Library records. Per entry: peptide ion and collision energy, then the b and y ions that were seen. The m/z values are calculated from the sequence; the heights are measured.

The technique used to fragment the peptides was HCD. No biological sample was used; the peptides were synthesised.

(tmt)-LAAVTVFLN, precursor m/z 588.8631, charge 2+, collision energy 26
<peaks>
133.061		17 "y1+"
246.145		18 "y2+"
584.397		12 "b4+"
685.445		37 "b5+"
784.513		100 "b6+"
931.581		88 "b7+"
1044.666		7 "b8+"
</peaks>

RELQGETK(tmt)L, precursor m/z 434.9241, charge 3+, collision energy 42
<peaks>
132.102		65 "y1+"
286.151		83 "b2+"
399.235		100 "b3+"
489.360		58 "y2+"
527.294		36 "b4+"
584.315		47 "b5+"
586.335		5 "b8++"
590.407		49 "y3+"
713.358		15 "b6+"
776.472		8 "y5+"
814.405		5 "b7+"
</peaks>

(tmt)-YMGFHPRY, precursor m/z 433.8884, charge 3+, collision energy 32
<peaks>
182.081		3 "y1+"
218.121		1 "y3++"
286.651		8 "y4++"
338.182		5 "y2+"
388.696		1 "y6++"
393.234		17 "b1+"
433.215		2 "b5++"
435.235		100 "y3+"
454.216		2 "y7++"
524.274		15 "b2+"
572.294		18 "y4+"
581.295		72 "b3+"
719.362		3 "y5+"
728.364		55 "b4+"
776.384		7 "y6+"
907.424		4 "y7+"
</peaks>

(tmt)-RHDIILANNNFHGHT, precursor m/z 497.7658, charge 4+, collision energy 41
<peaks>
120.066		11 "y1+"
193.639		2 "b1++"
226.106		4 "y4++"
257.124		11 "y2+"
262.169		2 "b2++"
299.640		1 "y5++"
314.139		22 "y8+++"
319.682		100 "b3++"
376.224		51 "b4++"
386.271		7 "b1+"
432.766		77 "b5++"
451.205		13 "y4+"
489.308		55 "b6++"
524.827		31 "b7++"
581.848		35 "b8++"
598.273		3 "y5+"
638.357		11 "b3+"
638.870		13 "b9++"
695.891		7 "b10++"
712.316		1 "y6+"
751.441		8 "b4+"
769.425		1 "b11++"
864.525		7 "b5+"
977.609		3 "b6+"
1048.646		1 "b7+"
1162.689		1 "b8+"
</peaks>

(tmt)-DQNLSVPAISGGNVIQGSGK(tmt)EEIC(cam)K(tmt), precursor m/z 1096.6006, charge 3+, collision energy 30
<peaks>
345.197		20 "b1+"
376.276		15 "y1+"
473.256		10 "b2+"
536.306		20 "y2+"
587.299		15 "b3+"
649.390		10 "y3+"
661.381		10 "y7++"
700.383		25 "b4+"
704.897		10 "y8++"
733.408		20 "y9++"
778.433		10 "y4+"
787.415		40 "b5+"
797.437		20 "y10++"
853.979		15 "y11++"
886.483		100 "b6+"
903.513		5 "y12++"
907.476		10 "y5+"
989.046		5 "y14++"
1017.556		10 "y15++"
1054.573		10 "b8+"
1061.072		25 "y16++"
1117.614		10 "y17++"
1167.657		15 "b9+"
1201.659		90 "y19++"
1251.193		5 "y20++"
1255.684		5 "b21++"
1294.710		10 "y21++"
1320.206		5 "b22++"
1321.755		5 "y7+"
1408.787		5 "y8+"
1465.808		15 "y9+"
1593.867		5 "y10+"
</peaks>

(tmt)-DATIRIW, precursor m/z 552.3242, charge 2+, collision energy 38
<peaks>
205.097		22 "y1+"
318.181		11 "y2+"
345.197		27 "b1+"
393.737		100 "b5++"
416.234		12 "b2+"
450.279		10 "b6++"
474.282		5 "y3+"
517.282		56 "b3+"
587.366		5 "y4+"
630.366		22 "b4+"
688.414		8 "y5+"
759.451		53 "y6+"
</peaks>

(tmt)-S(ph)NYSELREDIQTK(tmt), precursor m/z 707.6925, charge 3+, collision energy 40
<peaks>
376.276		100 "y1+"
397.169		11 "b1+"
477.323		65 "y2+"
559.822		7 "y7++"
605.382		44 "y3+"
616.364		50 "y8++"
674.275		8 "b3+"
702.306		7 "b9++"
718.466		41 "y4+"
805.933		5 "y11++"
862.954		6 "y12++"
890.349		6 "b5+"
962.536		11 "y6+"
1288.577		3 "b8+"
</peaks>

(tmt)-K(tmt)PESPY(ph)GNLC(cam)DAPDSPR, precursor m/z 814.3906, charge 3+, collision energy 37
<peaks>
175.119		21 "y1+"
272.172		20 "y2+"
286.145		3 "y5++"
294.218		28 "b1++"
342.744		3 "b2++"
359.204		89 "y3+"
407.265		47 "b3++"
450.781		61 "b4++"
474.231		5 "y4+"
571.283		32 "y5+"
587.428		56 "b1+"
620.823		9 "b6++"
642.321		100 "y6+"
649.333		5 "b7++"
706.355		35 "b8++"
757.348		15 "y7+"
762.897		15 "b9++"
771.308		5 "y13++"
813.523		10 "b3+"
842.912		5 "b10++"
900.426		22 "b11++"
900.555		5 "b4+"
917.378		18 "y8+"
935.944		5 "b12++"
1030.462		7 "y9+"
1134.026		4 "b16++"
1144.505		7 "y10+"
1201.527		11 "y11+"
1541.609		9 "y13+"
1854.736		4 "y16+"
</peaks>

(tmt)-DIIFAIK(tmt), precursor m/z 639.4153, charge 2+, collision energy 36
<peaks>
345.197		100 "b1+"
376.276		77 "y1+"
458.281		76 "b2+"
489.360		39 "y2+"
560.397		54 "y3+"
571.365		72 "b3+"
707.465		90 "y4+"
718.434		51 "b4+"
789.471		59 "b5+"
820.549		47 "y5+"
902.555		33 "b6+"
933.633		22 "y6+"
</peaks>

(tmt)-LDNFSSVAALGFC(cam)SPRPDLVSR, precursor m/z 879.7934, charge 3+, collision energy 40
<peaks>
175.119		70 "y1+"
262.151		14 "y2+"
343.254		41 "b1+"
361.219		6 "y3+"
458.281		58 "b2+"
470.272		8 "y8++"
474.303		100 "y4+"
572.324		46 "b3+"
667.338		5 "y11++"
686.383		36 "y6+"
695.848		4 "y12++"
719.393		27 "b4+"
752.390		5 "y13++"
806.425		22 "b5+"
823.428		8 "y15++"
872.962		9 "y16++"
893.457		60 "b6+"
916.478		6 "y17++"
939.537		6 "y8+"
959.994		13 "y18++"
976.499		4 "b16++"
992.525		30 "b7+"
1033.528		7 "y19++"
1063.562		45 "b8+"
1082.538		25 "b18++"
1090.549		29 "y20++"
1134.599		36 "b9+"
1148.063		8 "y21++"
1186.600		6 "y10+"
1232.131		13 "b21++"
1247.683		8 "b10+"
1304.705		11 "b11+"
</peaks>

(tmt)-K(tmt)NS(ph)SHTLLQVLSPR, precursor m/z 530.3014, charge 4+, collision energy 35
<peaks>
175.119		18 "y1+"
236.648		3 "y4++"
272.172		20 "y2+"
294.218		2 "b1++"
359.204		47 "y3+"
364.858		30 "b5+++"
398.541		52 "b6+++"
436.236		26 "b7+++"
472.288		100 "y4+"
473.930		16 "b8+++"
516.616		20 "b9+++"
546.784		27 "b5++"
571.356		87 "y5+"
582.348		3 "y10++"
597.308		6 "b6++"
653.850		13 "b7++"
699.415		62 "y6+"
710.392		24 "b8++"
774.421		9 "b9++"
812.499		32 "y7+"
925.583		4 "y8+"
1026.631		3 "y9+"
</peaks>

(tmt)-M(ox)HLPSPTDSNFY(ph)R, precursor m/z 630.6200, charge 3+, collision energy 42
<peaks>
175.119		33 "y1+"
257.636		25 "b2++"
314.178		12 "b3++"
362.704		2 "b4++"
377.206		39 "b1+"
406.220		3 "b5++"
418.149		10 "y2+"
514.265		100 "b2+"
540.213		6 "y8++"
565.217		13 "y3+"
627.349		24 "b3+"
679.260		8 "y4+"
766.292		44 "y5+"
881.319		18 "y6+"
982.367		17 "y7+"
1079.419		10 "y8+"
1166.451		4 "y9+"
1263.504		2 "y10+"
</peaks>